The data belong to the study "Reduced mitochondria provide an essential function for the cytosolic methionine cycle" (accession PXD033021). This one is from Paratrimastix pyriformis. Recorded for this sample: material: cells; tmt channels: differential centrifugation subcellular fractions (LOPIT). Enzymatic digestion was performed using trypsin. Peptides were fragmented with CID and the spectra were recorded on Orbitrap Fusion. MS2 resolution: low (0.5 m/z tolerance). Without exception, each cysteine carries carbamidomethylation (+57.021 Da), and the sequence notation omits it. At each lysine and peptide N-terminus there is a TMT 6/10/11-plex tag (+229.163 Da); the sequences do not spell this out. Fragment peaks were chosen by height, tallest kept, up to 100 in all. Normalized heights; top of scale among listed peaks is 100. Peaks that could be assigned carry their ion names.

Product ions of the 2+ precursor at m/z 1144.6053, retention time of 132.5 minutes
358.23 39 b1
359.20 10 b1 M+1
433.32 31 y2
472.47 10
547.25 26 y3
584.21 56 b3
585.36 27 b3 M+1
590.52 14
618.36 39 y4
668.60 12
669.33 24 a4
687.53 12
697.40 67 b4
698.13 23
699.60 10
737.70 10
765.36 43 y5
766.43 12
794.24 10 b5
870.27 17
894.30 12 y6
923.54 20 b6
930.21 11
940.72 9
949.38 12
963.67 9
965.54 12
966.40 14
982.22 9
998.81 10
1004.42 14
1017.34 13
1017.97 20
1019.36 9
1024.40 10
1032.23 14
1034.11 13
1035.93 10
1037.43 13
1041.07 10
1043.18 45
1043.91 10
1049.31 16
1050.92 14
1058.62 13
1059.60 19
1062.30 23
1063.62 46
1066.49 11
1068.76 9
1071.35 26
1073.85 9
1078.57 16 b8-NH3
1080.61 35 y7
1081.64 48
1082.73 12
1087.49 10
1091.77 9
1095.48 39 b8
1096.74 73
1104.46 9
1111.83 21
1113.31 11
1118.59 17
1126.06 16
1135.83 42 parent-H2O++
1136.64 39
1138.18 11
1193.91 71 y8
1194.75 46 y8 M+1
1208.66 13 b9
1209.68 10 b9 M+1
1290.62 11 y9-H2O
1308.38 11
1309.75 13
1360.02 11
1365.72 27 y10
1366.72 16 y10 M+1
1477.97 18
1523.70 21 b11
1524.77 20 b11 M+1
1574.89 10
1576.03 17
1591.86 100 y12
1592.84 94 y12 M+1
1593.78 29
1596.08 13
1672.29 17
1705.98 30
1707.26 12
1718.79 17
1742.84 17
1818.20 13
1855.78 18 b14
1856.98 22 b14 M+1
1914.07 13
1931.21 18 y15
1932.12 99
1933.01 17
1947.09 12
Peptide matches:
#1 QPELPEGDIWEFANGK, probability 99%
Theoretical neutral mass: 2287.1890 Da
Precursor error: +3.1 ppm
Matched intensity: 46%
Backbone bonds with an ion: 12 of 15
Source protein: E3 ubiquitin-protein ligase HERC2 (PAPYR_6903, A0ABQ8UH86)
Position in protein: 2120-2135
Taxon: Paratrimastix pyriformis
Neutral mass: 2287.196 Da
Residues the ladder does not order: P2-E3, G7-D8, G15-K16